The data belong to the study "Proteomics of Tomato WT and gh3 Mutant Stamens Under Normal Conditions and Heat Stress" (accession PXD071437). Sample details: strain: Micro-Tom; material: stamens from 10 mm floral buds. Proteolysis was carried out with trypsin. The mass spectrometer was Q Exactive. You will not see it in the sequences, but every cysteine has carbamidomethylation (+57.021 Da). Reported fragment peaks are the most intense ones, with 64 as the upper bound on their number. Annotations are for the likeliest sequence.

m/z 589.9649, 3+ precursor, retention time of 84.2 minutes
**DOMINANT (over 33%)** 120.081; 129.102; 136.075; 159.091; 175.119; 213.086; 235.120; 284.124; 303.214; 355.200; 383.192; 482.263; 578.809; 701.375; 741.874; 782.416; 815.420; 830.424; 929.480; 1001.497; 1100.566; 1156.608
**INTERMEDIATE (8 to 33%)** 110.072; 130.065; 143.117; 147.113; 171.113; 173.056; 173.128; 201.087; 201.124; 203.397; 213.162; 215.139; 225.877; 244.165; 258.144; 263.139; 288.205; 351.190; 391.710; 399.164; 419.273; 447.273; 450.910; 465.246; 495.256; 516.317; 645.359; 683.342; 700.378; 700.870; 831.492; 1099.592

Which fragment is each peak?
y1 175.119, y2 303.214, y5 701.375, y5++ 351.190, y6 815.420, y7 1001.497, y8 1100.566, y12++ 741.874, b2 173.056, b4 383.192, a3 258.144, a4 355.200, internal PDA 284.124, internal PWD 399.164, internal PDAVV 482.263, imm(W) 159.091

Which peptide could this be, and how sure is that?
1) DGLPDAVVWNPWDKR (prob. 0.99)

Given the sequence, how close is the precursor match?
The error is -0.6 ppm, given a calculated m/z of 589.9653.

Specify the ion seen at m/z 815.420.
For m/z 815.420, the assignment is y6: the last 6 residues (NPWDKR), charge 1+.

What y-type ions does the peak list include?
y1, y2, y5, y6, y7, y8 and y12.

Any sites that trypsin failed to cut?
Cleavage was missed after K14, for a total of 1.